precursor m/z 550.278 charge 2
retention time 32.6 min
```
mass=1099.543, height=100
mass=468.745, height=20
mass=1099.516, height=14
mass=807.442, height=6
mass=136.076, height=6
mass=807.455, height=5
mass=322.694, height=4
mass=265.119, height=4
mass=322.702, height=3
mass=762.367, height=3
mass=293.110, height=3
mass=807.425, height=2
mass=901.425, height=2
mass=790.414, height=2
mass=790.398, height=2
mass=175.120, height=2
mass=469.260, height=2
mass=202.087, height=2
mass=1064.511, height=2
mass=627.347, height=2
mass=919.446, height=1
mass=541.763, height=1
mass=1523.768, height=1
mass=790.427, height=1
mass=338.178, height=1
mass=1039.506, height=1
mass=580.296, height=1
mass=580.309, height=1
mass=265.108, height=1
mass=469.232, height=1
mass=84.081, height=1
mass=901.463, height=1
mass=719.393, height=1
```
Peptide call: YEARLERY (98%)
PTMs: none; Elemental formula: C49H74N14O15; Calculated monoisotopic mass: 1098.5458 Da; Intensity explained: 74%; Bonds covered: 4 of 7; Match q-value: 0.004; Organism: Homo sapiens; Measured neutral mass: 1098.541 Da; Order not fixed by the main ion series: A3-R4, L5-E6, R7-Y8
Assignments:
```
mass=1099.543, height=100 (p)
mass=468.745, height=20 (y7 2+)
mass=1099.516, height=14 (none)
mass=807.442, height=6 (y6)
mass=136.076, height=6 (imm Y)
mass=807.455, height=5 (none)
mass=322.694, height=4 (none)
mass=265.119, height=4 (a2)
mass=322.702, height=3 (none)
mass=762.367, height=3 (b6)
mass=293.110, height=3 (b2)
mass=807.425, height=2 (none)
mass=901.425, height=2 (none)
mass=790.414, height=2 (none)
mass=790.398, height=2 (none)
mass=175.120, height=2 (none)
mass=469.260, height=2 (none)
mass=202.087, height=2 (none)
mass=1064.511, height=2 (none)
mass=627.347, height=2 (none)
mass=919.446, height=1 (y7-NH3)
mass=541.763, height=1 (p-NH3 2+)
mass=1523.768, height=1 (none)
mass=790.427, height=1 (y6-NH3)
mass=338.178, height=1 (y2)
mass=1039.506, height=1 (none)
mass=580.296, height=1 (none)
mass=580.309, height=1 (y4)
mass=265.108, height=1 (none)
mass=469.232, height=1 (none)
mass=84.081, height=1 (none)
mass=901.463, height=1 (none)
mass=719.393, height=1 (none)
```

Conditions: In terms of species, the sample is from Homo sapiens. The sample: strain: LCL 721.220; material: B-lymphoblast cell line; genotype: HLA-B*44:02 with tapasin; extract: MHC class I immunoaffinity purified peptides, acid eluted; fraction: 2. No protease was added before measurement. Data acquired on TripleTOF 5600.